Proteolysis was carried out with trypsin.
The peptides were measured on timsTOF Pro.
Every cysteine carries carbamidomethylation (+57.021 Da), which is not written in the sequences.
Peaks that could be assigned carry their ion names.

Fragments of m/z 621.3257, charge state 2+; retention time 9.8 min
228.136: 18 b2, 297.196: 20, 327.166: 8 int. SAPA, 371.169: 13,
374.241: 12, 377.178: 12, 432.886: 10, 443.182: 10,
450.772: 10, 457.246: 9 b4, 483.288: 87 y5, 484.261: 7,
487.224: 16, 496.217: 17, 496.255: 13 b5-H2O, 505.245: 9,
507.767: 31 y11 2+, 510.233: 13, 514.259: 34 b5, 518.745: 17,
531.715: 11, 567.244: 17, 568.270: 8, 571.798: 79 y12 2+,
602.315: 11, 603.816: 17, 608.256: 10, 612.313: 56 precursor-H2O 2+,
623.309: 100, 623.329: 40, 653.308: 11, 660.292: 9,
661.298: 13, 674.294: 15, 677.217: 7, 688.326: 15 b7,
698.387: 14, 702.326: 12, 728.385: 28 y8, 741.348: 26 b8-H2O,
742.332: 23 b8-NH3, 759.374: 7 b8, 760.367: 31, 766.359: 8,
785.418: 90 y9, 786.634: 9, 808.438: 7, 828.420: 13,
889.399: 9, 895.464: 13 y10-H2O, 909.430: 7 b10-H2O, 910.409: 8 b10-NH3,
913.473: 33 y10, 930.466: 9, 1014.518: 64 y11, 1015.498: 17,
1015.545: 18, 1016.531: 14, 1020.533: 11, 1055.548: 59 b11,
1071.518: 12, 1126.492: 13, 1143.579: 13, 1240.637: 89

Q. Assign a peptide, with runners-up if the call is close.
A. {"VQTQGSSAPAKPA": "99%"}